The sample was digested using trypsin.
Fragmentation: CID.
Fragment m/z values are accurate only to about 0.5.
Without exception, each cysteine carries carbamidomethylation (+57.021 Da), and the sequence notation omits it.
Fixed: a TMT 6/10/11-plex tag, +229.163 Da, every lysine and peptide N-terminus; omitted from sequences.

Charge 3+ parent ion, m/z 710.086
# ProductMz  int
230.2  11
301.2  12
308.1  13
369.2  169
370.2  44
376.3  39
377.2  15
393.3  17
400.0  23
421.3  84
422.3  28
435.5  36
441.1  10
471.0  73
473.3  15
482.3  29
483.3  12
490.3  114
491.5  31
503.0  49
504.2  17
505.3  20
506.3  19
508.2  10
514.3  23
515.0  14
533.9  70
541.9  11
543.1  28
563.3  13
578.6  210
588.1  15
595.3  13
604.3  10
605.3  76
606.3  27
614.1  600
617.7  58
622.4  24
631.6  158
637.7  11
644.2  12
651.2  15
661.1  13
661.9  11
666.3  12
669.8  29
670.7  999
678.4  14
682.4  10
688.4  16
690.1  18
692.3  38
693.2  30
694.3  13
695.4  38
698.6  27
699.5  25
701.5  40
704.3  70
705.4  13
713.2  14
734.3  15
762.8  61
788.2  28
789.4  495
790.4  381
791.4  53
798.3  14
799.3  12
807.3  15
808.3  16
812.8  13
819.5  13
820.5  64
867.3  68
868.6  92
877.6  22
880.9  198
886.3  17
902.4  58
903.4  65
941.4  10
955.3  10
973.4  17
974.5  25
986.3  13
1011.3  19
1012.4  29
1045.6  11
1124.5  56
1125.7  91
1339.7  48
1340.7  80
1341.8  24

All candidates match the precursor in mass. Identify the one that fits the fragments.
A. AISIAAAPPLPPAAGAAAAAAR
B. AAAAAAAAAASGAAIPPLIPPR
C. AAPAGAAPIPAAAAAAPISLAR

The answer is B.

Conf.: 0.99
Peak identities: {"y3": 369.2, "y3 13C": 370.2, "y4": 482.3, "y4 13C": 483.3, "b11-H2O(2+)": 505.3, "b13(2+)": 578.6, "b14(2+)": 614.1, "b15(2+)": 670.7, "y15(2+)": 701.5, "y7": 789.4, "b19(2+)": 880.9, "y8": 902.4, "b15": 1339.7}